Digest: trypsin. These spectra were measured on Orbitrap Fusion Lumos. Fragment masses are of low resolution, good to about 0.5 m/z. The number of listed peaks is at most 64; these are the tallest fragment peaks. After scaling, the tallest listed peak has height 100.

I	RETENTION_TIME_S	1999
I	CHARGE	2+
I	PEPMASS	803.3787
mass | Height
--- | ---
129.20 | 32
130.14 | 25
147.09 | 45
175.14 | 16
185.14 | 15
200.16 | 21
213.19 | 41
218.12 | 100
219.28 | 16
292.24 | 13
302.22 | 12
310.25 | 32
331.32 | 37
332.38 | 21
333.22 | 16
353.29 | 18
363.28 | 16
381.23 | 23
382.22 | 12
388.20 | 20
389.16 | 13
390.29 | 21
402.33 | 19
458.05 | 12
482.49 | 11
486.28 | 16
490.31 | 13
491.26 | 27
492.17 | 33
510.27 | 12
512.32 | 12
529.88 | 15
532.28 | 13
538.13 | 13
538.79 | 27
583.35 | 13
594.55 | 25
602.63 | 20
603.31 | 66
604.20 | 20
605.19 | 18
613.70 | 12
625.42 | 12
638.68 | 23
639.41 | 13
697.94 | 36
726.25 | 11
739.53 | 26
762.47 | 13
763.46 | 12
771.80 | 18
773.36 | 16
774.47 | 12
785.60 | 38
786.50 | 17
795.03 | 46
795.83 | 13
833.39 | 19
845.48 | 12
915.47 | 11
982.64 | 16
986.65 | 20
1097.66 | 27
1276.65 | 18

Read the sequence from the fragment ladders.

The 2+ precursor ion, m/z 803.3787, has neutral mass 1604.743 Da.

Series: y; read from: C-terminus; start: water plus a proton (19.018):
y1 147.09: +128.07 = K/Q
y2 218.12: +71.03 = A
y3 331.32: +113.20 = L/I
y4 402.33: +71.01 = A
y ion 773.36: +371.03 = unidentified residues
Between the last y ion and the whole peptide (MH+): 832.39 = unidentified residues

b ladder (N-terminus first), start = proton (1.007):
b2 213.19: +212.18 = a gap consistent with D + P, or L/I + V
b3 310.25: +97.06 = P
b4 381.23: +70.98 = A
b5 510.27: +129.04 = E
b6 625.42: +115.15 = D
b7 762.47: +137.05 = H
b8 833.39: +70.92 = A

These singly charged ions give only part of the sequence: (212.18 Da)PAEDHA(371.03 Da)ALA(K/Q). Each L may be isoleucine.

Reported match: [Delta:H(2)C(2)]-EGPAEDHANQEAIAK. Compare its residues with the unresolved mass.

212.18: [Delta:H(2)C(2)]-EG, 212.080 by calculation
371.03: NQE, 371.144 by calculation
Peptide mass: 1604.743 Da (calculated).

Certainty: 90%
Assignments:
y(1)	147.09
y(2)	218.12
y(3)	331.32
y(4)	402.33
y(7)	773.36
b(2)	213.19
b(3)	310.25
b(4)	381.23
b(5)	510.27
b(6)	625.42
b(7)	762.47
b(8)	833.39
y(1)-H2O	129.20
y(2)-H2O	200.16
b(3)-H2O	292.24
b(4)-H2O	363.28
b(5)-H2O	492.17
a(2)	185.14
a(4)	353.29